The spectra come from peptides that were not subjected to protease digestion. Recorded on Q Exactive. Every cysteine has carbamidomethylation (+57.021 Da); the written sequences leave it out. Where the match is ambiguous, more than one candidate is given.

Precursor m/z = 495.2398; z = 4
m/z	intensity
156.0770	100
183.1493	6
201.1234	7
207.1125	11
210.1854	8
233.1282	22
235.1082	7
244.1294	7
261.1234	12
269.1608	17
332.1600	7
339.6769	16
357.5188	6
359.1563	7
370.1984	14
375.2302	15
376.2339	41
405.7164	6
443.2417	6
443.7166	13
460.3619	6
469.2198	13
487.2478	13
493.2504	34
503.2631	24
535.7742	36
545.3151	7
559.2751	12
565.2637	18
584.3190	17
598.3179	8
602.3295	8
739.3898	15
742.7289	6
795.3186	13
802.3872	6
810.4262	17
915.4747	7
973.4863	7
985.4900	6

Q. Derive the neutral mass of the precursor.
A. Neutral mass = 4 × (m/z − 1.00728) = 1976.930 Da.

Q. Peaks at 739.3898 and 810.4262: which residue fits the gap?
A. Gap 71.0364: alanine (A), residue mass 71.0371.

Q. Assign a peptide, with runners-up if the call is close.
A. LDKDSFSDPYAHVSFLH
Match probability: 99%

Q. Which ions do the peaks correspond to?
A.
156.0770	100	y(1)+
183.1493	6	unassigned
201.1234	7	a(2)+
207.1125	11	internal SF-CO
210.1854	8	unassigned
233.1282	22	internal PY-CO
235.1082	7	internal SF
244.1294	7	internal DK
261.1234	12	internal PY
269.1608	17	y(2)+
332.1600	7	internal PYA
339.6769	16	unassigned
357.5188	6	y(9)+++
359.1563	7	internal DKD
370.1984	14	y(6)++
375.2302	15	unassigned
376.2339	41	unassigned
405.7164	6	y(7)++
443.2417	6	unassigned
443.7166	13	unassigned
460.3619	6	unassigned
469.2198	13	internal PYAH
487.2478	13	y(8)++
493.2504	34	unassigned
503.2631	24	y(4)+
535.7742	36	y(9)++
545.3151	7	unassigned
559.2751	12	b(5)+
565.2637	18	unassigned
584.3190	17	y(5)-H2O+
598.3179	8	unassigned
602.3295	8	y(5)+
739.3898	15	y(6)+
742.7289	6	unassigned
795.3186	13	unassigned
802.3872	6	unassigned
810.4262	17	y(7)+
915.4747	7	unassigned
973.4863	7	y(8)+
985.4900	6	unassigned

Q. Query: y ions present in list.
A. y1, y2, y4, y5, y6, y7, y8 and y9.

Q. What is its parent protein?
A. Myoferlin (Myof, Q69ZN7, Mus musculus), residues 1141 to 1157.

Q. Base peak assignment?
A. The annotation at m/z 156.0770 is y(1)+, which stands for the last residue (H), charge 1+.